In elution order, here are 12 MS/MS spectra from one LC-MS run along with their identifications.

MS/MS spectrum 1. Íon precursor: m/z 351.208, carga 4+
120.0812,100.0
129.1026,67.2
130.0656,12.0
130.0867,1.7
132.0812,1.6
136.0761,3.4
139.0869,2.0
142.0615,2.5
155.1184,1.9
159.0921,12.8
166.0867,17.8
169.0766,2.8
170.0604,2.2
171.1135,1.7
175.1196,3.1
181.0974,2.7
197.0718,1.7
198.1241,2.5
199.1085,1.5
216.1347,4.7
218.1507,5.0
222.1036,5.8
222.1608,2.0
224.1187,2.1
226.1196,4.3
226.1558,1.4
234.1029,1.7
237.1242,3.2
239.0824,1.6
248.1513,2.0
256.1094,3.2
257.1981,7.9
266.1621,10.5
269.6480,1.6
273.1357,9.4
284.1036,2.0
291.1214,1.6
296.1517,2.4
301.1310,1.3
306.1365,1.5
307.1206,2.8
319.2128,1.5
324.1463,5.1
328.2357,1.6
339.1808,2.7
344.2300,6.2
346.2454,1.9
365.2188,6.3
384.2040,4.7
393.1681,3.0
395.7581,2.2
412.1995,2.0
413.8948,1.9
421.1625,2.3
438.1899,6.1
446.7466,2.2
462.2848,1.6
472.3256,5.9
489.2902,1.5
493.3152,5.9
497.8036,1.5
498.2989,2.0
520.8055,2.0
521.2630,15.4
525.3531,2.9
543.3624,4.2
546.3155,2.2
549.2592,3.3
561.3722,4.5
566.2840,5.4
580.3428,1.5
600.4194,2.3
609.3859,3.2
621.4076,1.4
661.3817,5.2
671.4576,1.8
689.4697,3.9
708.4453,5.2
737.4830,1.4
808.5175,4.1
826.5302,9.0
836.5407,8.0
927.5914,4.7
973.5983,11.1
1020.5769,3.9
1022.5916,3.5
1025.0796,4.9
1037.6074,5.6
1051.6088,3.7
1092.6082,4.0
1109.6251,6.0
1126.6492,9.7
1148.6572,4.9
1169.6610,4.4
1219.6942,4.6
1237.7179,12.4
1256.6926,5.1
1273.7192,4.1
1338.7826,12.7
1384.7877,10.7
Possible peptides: {"KNWHKSKKKAF": 0.99}
Mods: none | Elemental formula: C66H104N20O14 | Theoretical neutral mass: 1400.8041 Da | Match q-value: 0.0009
Ions assigned:
120.0812: Imm-F
166.0867: y_1
159.0921: Imm-W
973.5983: y_8
836.5407: y_7
365.2188: y_3
344.2300: internal KSK
438.1899: internal NWH
472.3256: internal KSKK
493.3152: y_4
1037.6074: b_8
566.2840: b_4
708.4453: y_6
1256.6926: y_10-NH3
226.1196: b_2-NH3
1273.7192: y_10
1020.5769: b_8-NH3
549.2592: b_4-NH3
237.1242: y_2
339.1808: b_5-NH3 2+
446.7466: b_7-NH3 2+
412.1995: b_3-NH3
328.2357: internal KKA
580.3428: y_9 2+
621.4076: y_5

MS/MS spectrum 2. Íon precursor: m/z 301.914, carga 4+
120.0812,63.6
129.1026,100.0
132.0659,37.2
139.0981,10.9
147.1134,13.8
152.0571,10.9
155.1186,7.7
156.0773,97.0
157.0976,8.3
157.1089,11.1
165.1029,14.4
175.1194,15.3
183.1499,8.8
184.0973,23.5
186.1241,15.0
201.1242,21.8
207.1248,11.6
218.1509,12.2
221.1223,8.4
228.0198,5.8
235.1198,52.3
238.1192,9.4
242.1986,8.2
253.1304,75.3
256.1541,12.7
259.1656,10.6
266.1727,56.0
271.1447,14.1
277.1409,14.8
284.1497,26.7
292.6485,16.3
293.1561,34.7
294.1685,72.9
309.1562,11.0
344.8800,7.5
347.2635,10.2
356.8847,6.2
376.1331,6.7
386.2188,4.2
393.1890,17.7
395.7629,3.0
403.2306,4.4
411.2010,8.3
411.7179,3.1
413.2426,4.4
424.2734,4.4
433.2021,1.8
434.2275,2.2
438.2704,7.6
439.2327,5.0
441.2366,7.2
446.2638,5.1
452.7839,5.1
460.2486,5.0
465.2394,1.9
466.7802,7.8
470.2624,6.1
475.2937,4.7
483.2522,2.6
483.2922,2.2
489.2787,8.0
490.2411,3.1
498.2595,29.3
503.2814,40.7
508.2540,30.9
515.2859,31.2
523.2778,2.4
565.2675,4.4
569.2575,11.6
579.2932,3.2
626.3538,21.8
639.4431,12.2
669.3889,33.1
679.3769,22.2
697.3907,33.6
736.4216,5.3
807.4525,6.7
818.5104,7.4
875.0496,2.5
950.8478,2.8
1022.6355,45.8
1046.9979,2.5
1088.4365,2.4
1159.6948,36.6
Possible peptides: {"RHFGKAPGTPH": 0.99}
Mods: none | Elemental formula: C54H81N19O13 | Theoretical neutral mass: 1203.6261 Da | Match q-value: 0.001
Ions assigned:
156.0773: y_1
253.1304: y_2
294.1685: b_2
120.0812: Imm-F
266.1727: a_2
235.1198: y_2-H2O
697.3907: b_6
508.2540: y_5
498.2595: b_4
679.3769: b_6-H2O
626.3538: b_5
393.1890: y_4-H2O
277.1409: b_2-NH3
221.1223: b_3 2+
411.2010: y_4
441.2366: b_3
470.2624: a_4
413.2426: a_3
579.2932: y_6
490.2411: y_5-H2O

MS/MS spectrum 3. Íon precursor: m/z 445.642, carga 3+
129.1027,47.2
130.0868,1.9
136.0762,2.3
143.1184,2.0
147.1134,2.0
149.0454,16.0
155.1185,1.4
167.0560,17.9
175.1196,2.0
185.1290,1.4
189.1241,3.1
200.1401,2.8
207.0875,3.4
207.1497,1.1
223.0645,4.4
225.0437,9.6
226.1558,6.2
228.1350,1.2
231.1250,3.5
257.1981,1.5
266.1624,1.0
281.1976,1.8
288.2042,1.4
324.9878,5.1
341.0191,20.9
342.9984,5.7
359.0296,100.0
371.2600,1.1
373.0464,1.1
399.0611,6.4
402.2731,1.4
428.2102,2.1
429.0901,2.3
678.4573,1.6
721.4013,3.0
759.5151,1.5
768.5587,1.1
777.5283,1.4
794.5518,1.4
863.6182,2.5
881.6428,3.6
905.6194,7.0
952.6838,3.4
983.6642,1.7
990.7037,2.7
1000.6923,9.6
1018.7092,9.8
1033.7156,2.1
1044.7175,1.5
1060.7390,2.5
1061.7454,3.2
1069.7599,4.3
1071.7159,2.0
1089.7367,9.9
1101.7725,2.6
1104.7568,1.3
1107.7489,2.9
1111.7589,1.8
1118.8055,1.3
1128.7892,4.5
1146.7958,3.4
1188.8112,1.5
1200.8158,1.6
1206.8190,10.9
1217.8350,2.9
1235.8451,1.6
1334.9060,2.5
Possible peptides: {"KHKRKKVKLAV": 0.90}
Mods: none | Elemental formula: C61H115N21O12 | Theoretical neutral mass: 1333.9034 Da | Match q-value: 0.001
Ions assigned:
1206.8190: y_10
905.6194: b_7
1128.7892: b_9-H2O
1069.7599: y_9
1146.7958: b_9
189.1241: y_2
1217.8350: b_10
1033.7156: b_8
678.4573: b_5
1200.8158: b_10-NH3
1118.8055: a_9
266.1624: b_2

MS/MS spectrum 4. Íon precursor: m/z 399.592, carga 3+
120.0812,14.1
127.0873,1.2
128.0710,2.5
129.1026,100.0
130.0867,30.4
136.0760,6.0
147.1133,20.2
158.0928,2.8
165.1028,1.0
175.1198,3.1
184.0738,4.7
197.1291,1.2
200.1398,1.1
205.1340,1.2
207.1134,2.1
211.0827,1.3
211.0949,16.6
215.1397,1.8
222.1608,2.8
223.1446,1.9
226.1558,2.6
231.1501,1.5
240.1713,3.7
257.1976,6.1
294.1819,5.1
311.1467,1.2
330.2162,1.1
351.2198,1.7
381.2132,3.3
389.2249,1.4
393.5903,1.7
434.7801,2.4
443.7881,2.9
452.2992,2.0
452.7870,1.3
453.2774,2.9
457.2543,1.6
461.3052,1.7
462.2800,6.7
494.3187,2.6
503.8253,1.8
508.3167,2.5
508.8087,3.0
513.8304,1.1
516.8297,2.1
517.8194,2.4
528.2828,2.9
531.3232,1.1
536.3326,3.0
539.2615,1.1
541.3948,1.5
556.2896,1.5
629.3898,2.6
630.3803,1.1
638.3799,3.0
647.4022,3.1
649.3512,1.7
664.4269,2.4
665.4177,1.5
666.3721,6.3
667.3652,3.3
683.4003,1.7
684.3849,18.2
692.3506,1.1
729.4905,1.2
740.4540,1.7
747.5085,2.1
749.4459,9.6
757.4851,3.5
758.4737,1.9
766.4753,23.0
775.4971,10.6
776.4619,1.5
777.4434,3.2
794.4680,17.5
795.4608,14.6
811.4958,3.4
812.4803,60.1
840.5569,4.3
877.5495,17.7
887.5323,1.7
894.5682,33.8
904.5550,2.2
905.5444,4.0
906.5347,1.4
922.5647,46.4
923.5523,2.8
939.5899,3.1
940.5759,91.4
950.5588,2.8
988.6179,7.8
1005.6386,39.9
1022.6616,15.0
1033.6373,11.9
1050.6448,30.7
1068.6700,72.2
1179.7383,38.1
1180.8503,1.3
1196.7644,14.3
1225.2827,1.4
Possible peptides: {"KKKKRFSFK": 0.99}
Mods: none | Elemental formula: C57H97N17O11 | Theoretical neutral mass: 1195.7553 Da | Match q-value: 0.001
Ions assigned:
129.1026: b_2 2+
940.5759: y_7
1068.6700: y_8
812.4803: y_6
922.5647: y_7-H2O
130.0867: y_1-NH3
147.1133: y_1
684.3849: y_5
794.4680: y_6-H2O
795.4608: y_6-NH3
1196.7644: precursor
120.0812: Imm-F
1033.6373: b_8-NH3
462.2800: y_7-NH3 2+
666.3721: y_5-H2O
257.1976: b_2
294.1819: y_2
240.1713: b_2-NH3
381.2132: y_3
528.2828: y_4
443.7881: b_7-NH3 2+
923.5523: y_7-NH3
516.8297: b_8-H2O 2+
452.2992: b_7 2+
393.5903: precursor-H2O 3+
541.3948: internal KKKR

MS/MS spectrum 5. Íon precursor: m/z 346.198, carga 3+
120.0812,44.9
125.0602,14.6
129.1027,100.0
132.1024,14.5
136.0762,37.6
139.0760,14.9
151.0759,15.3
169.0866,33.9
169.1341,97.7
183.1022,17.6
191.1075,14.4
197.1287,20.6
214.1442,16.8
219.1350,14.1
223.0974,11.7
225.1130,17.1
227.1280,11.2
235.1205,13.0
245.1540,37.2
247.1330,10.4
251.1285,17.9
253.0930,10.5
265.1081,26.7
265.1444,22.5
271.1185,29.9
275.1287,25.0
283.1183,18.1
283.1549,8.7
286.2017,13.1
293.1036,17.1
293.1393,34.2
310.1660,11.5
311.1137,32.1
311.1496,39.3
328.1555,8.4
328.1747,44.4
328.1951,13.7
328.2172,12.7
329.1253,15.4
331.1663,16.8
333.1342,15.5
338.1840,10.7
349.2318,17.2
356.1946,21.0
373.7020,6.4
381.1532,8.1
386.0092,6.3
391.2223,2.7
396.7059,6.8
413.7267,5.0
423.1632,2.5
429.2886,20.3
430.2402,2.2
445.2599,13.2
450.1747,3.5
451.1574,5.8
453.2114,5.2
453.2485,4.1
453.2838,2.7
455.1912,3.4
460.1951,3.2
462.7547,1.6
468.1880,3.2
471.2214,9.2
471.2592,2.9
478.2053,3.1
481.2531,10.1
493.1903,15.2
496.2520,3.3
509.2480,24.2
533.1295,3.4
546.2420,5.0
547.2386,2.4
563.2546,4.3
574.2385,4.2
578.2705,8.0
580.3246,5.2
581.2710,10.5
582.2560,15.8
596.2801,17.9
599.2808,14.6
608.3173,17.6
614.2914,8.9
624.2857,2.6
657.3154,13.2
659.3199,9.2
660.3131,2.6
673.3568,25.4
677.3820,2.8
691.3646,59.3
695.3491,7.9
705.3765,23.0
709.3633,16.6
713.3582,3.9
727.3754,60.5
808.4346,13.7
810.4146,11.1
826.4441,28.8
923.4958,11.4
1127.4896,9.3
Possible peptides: {"LPVKQDHSL": 0.99}
Mods: none | Elemental formula: C46H77N13O14 | Theoretical neutral mass: 1035.5713 Da | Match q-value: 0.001
Ions assigned:
727.3754: y_6
826.4441: y_7
356.1946: y_3
709.3633: y_6-H2O
582.2560: y_5-NH3
599.2808: y_5
132.1024: y_1
219.1350: y_2
808.4346: y_7-H2O
923.4958: y_8
338.1840: y_3-H2O
581.2710: y_5-H2O
471.2214: y_4
453.2114: y_4-H2O
413.7267: y_7 2+
453.2485: b_8 2+

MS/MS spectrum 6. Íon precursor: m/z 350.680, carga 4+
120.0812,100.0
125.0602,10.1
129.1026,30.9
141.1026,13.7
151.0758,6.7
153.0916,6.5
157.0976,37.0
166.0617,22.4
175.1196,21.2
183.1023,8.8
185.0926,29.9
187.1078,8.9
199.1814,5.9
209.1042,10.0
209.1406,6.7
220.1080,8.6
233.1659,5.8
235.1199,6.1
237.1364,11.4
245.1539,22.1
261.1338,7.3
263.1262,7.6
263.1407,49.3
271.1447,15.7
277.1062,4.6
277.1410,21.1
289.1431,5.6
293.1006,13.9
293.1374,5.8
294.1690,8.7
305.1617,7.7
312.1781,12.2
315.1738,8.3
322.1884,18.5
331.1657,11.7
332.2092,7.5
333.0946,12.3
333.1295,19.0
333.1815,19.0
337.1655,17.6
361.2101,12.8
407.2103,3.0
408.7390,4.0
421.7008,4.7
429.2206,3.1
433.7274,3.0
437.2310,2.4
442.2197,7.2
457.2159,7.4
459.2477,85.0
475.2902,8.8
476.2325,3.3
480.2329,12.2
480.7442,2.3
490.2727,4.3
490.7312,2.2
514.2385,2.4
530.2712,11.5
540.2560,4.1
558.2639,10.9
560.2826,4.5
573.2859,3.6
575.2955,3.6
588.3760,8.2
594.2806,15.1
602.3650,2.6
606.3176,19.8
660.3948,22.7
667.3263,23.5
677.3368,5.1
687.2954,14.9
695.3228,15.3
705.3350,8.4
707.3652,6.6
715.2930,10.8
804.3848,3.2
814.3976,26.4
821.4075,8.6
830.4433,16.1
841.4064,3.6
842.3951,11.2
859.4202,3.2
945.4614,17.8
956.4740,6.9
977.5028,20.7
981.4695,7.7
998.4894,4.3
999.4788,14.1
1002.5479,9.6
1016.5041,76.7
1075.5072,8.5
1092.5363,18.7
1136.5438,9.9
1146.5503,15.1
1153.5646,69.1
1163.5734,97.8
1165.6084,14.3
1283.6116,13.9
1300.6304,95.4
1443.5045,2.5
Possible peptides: {"VHADRNTFHRF": 0.99}
Mods: none | Elemental formula: C62H90N22O16 | Theoretical neutral mass: 1398.6905 Da | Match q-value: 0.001
Ions assigned:
120.0812: Imm-F
1163.5734: y_9
1300.6304: y_10
459.2477: y_3
977.5028: y_7
606.3176: y_4
1092.5363: y_8
322.1884: y_2
1146.5503: y_9-NH3
1283.6116: y_10-NH3
480.2329: internal HADR
237.1364: b_2
821.4075: y_6
1075.5072: y_8-NH3
305.1617: y_2-NH3
457.2159: internal ADRN
442.2197: y_3-NH3
209.1406: a_2
707.3652: y_5
573.2859: y_9-H2O 2+
804.3848: y_6-NH3
480.7442: y_7-NH3 2+

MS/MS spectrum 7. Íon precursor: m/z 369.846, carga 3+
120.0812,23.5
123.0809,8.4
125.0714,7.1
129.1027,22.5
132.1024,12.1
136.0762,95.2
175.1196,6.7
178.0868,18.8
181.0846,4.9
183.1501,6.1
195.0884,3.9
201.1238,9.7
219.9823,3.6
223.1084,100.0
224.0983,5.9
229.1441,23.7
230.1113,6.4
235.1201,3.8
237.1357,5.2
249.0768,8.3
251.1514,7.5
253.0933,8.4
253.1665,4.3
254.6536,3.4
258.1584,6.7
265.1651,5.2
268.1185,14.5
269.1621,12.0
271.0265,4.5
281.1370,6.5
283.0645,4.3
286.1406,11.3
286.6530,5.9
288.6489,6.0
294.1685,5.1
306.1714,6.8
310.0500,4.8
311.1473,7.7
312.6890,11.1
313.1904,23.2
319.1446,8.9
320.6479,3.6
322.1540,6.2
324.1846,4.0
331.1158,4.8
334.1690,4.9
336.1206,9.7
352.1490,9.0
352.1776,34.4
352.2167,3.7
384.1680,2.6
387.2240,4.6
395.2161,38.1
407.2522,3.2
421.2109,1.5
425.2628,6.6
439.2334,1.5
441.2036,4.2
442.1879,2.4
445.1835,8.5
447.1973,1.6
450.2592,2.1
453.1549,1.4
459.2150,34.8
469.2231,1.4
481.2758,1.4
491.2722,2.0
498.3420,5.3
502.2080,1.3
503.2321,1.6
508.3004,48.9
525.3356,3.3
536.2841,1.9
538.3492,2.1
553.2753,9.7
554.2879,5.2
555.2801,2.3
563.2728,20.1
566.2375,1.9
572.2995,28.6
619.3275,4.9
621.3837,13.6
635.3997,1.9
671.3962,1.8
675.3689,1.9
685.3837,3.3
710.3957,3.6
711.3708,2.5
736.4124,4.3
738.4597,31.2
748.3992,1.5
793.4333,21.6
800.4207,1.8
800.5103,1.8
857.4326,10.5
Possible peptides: {"SYGDILHRM[Oxidation]": 0.99}
Mods: oxidation on M9 | Elemental formula: C47H74N14O15S | Theoretical neutral mass: 1106.5179 Da | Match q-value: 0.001
Ions assigned:
223.1084: a_2
136.0762: Imm-Y
508.3004: y_4-CH4SO
395.2161: y_3-CH4SO
459.2150: y_3
572.2995: y_4
793.4333: y_7-CH4SO
621.3837: y_5-CH4SO
286.1406: internal GDI
857.4326: y_7
336.1206: internal YGD
258.1584: y_2-CH4SO
230.1113: y_3 2+
322.1540: y_2
286.6530: y_4 2+
554.2879: y_4-H2O
736.4124: y_6-CH4SO
441.2036: y_3-H2O
254.6536: y_4-CH4SO 2+
685.3837: y_5
407.2522: internal LHR
442.1879: y_3-NH3

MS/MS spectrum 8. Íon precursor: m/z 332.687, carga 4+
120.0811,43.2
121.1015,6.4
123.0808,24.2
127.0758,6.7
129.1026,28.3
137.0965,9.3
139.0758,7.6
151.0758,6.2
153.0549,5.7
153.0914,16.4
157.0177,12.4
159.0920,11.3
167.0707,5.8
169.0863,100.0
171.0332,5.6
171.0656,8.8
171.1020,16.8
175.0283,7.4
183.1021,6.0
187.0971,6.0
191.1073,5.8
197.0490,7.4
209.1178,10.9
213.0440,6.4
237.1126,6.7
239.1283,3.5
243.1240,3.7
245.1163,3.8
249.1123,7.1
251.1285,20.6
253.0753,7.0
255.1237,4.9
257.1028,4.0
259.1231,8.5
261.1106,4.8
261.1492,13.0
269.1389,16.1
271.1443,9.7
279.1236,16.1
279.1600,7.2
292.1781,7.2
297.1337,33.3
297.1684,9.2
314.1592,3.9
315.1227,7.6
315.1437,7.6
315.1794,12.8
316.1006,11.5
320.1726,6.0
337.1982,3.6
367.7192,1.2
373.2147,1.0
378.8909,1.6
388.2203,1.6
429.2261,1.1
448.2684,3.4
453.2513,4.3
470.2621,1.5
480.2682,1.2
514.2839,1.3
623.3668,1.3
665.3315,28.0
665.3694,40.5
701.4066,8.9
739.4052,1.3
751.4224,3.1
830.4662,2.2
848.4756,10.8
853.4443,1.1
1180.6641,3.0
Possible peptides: {"RYKTGKNKWF": 0.90}
Mods: none | Elemental formula: C63H94N18O14 | Theoretical neutral mass: 1326.7197 Da | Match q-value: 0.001
Ions assigned:
120.0811: Imm-F
159.0920: Imm-W
848.4756: b_7
292.1781: a_2
320.1726: b_2
448.2684: b_3
830.4662: b_7-H2O
388.2203: b_9 3+
367.7192: b_6 2+

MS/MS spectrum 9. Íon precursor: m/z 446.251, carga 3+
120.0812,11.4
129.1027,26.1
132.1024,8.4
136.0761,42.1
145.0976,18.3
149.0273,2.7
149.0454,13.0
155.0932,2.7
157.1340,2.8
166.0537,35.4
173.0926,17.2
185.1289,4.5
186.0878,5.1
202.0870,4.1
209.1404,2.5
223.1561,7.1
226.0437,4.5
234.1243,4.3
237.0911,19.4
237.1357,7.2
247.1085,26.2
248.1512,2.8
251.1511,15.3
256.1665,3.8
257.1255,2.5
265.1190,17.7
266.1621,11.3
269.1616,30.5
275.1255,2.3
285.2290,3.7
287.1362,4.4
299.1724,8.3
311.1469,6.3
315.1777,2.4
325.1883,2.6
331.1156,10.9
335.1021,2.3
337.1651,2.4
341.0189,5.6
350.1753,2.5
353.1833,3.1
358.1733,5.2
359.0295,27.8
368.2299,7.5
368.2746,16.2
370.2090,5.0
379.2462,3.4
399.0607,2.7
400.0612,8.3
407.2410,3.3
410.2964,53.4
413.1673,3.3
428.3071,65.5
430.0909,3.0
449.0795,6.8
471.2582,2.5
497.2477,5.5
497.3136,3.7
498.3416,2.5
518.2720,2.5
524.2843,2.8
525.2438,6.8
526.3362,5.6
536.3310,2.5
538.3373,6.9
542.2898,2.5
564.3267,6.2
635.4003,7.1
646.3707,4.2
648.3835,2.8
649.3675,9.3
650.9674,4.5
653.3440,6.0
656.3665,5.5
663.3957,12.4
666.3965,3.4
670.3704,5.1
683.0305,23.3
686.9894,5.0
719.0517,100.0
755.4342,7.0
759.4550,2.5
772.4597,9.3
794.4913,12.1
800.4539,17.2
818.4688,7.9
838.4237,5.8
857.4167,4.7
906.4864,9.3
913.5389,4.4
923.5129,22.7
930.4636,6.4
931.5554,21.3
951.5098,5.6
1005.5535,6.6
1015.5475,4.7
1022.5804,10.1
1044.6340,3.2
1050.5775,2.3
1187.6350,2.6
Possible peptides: {"EYIHKQGIVHL": 0.99}
Mods: none | Elemental formula: C62H97N17O16 | Theoretical neutral mass: 1335.7299 Da | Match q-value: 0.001
Ions assigned:
136.0761: Imm-Y
269.1616: y_2
931.5554: y_8
265.1190: a_2
251.1511: y_2-H2O
794.4913: y_7
649.3675: y_6-NH3
132.1024: y_1
368.2299: y_3
538.3373: y_5
525.2438: b_4-H2O
653.3440: b_5-H2O
838.4237: b_7-H2O
951.5098: b_8-H2O
666.3965: y_6
1044.6340: y_9
1187.6350: b_10-H2O
325.1883: y_6-NH3 2+
1050.5775: b_9-H2O

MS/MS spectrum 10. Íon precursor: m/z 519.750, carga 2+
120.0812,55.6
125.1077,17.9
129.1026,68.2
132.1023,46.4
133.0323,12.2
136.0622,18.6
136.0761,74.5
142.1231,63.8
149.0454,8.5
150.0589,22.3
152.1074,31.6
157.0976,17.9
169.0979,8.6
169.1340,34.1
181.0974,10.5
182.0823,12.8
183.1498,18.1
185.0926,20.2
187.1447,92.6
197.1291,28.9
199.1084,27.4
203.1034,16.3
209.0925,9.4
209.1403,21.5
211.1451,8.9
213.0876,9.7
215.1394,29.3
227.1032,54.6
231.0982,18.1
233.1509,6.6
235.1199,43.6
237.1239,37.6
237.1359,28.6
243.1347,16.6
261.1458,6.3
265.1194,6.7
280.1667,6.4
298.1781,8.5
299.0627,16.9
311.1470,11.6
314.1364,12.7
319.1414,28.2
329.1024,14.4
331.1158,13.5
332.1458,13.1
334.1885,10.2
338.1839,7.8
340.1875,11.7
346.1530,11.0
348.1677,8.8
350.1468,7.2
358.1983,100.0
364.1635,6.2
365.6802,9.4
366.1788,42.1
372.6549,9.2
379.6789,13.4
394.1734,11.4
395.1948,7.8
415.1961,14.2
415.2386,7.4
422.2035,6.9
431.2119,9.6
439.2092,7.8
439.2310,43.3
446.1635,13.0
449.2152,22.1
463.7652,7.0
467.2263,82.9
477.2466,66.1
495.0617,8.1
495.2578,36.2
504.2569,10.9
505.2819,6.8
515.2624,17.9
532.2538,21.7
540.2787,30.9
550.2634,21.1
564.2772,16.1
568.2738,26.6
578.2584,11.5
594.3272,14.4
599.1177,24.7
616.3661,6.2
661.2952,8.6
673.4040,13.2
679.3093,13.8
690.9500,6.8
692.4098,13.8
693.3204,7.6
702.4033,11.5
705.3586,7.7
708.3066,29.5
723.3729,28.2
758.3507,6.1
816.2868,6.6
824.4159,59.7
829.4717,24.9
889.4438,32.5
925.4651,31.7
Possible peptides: {"DPHVTEPLM": 0.90}
Mods: none | Elemental formula: C45H71N11O15S | Theoretical neutral mass: 1037.4852 Da | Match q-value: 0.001
Ions assigned:
889.4438: b_8
150.0589: y_1
449.2152: b_4
532.2538: b_5-H2O
550.2634: b_5
185.0926: a_2
679.3093: b_6
379.6789: b_7-H2O 2+
213.0876: b_2
661.2952: b_6-H2O
350.1468: b_3
758.3507: b_7-H2O

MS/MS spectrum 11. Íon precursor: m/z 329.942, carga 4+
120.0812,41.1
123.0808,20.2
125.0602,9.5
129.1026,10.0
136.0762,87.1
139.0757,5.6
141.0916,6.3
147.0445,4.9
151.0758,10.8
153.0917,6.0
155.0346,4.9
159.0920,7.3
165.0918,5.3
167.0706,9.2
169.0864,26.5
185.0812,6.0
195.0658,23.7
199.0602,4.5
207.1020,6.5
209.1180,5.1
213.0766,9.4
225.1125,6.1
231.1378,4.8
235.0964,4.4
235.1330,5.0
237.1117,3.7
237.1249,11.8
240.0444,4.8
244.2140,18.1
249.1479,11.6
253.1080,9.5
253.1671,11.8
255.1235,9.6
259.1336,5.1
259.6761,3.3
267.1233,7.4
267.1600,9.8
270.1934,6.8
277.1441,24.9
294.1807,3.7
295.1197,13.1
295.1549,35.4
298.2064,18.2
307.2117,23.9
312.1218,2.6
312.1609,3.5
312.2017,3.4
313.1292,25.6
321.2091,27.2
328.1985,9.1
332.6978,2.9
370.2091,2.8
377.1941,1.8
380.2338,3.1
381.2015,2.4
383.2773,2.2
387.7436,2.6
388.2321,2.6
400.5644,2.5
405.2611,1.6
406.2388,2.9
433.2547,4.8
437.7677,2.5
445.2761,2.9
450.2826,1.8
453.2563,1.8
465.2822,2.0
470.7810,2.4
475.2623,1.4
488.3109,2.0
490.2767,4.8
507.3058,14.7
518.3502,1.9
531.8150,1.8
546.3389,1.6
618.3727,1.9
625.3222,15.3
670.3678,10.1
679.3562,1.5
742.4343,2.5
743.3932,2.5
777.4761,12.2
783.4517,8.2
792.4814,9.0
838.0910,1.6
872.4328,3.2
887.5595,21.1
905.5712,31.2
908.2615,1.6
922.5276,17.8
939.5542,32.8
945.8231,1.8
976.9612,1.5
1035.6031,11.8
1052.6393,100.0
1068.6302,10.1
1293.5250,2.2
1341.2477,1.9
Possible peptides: {"TYIRLYGRKF": 0.99}
Mods: none | Elemental formula: C63H97N17O14 | Theoretical neutral mass: 1315.7401 Da | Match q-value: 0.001
Ions assigned:
1052.6393: y_8
136.0762: Imm-Y
120.0812: Imm-F
939.5542: y_7
922.5276: y_7-NH3
507.3058: y_4
237.1249: a_2
1035.6031: y_8-NH3
670.3678: y_5
783.4517: y_6
433.2547: y_3-NH3
490.2767: y_4-NH3
294.1807: y_2
383.2773: internal IRL
450.2826: y_3
377.1941: internal YGR
546.3389: internal YIRL

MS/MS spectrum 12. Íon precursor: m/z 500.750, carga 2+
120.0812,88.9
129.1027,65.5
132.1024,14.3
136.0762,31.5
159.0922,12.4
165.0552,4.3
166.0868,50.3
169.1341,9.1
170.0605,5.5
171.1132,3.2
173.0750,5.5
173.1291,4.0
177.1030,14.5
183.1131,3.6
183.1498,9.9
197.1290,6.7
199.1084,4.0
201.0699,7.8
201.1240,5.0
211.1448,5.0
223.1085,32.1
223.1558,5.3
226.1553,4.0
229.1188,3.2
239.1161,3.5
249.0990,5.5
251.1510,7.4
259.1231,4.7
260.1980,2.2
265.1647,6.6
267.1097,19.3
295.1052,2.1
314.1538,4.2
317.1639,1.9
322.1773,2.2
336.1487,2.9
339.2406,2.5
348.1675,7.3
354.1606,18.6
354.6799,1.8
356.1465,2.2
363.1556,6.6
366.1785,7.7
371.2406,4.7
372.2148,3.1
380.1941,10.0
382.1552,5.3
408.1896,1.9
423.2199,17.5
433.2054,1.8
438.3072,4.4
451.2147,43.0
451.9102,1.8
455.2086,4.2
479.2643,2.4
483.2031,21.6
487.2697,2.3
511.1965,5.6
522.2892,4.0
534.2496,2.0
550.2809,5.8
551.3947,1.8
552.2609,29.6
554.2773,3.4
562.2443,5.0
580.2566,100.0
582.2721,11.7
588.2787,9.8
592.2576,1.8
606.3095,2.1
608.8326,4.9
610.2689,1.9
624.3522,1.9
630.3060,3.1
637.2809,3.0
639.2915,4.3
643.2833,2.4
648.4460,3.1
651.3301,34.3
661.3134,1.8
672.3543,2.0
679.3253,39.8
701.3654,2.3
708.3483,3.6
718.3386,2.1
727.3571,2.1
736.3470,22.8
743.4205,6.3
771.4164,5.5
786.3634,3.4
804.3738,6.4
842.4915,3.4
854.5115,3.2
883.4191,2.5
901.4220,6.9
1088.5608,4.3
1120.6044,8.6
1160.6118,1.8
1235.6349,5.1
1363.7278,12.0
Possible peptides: {"VPCLHEVGF": 0.99}
Mods: none | Elemental formula: C46H69N11O12S | Theoretical neutral mass: 999.4848 Da | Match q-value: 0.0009
Ions assigned:
580.2566: internal PCLHE
120.0812: Imm-F
166.0868: y_1
451.2147: internal PCLH
679.3253: b_6
651.3301: a_6
223.1085: y_2
483.2031: internal CLHE
354.1606: internal CLH
380.1941: internal LHE
588.2787: y_5
169.1341: a_2
366.1785: internal HEV
348.1675: internal HEV-H2O
901.4220: y_8
197.1290: b_2
804.3738: y_7
550.2809: b_5
314.1538: internal PCL
522.2892: a_5
786.3634: y_7-H2O
883.4191: y_8-H2O
479.2643: internal LHEV
701.3654: y_6
322.1773: y_3
661.3134: b_6-H2O
433.2054: y_4-H2O

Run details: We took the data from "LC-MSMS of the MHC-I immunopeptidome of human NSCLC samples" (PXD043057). Taxonomy: Homo sapiens. Digestion protocol: none (no protease). The measurements were made on orbitrap.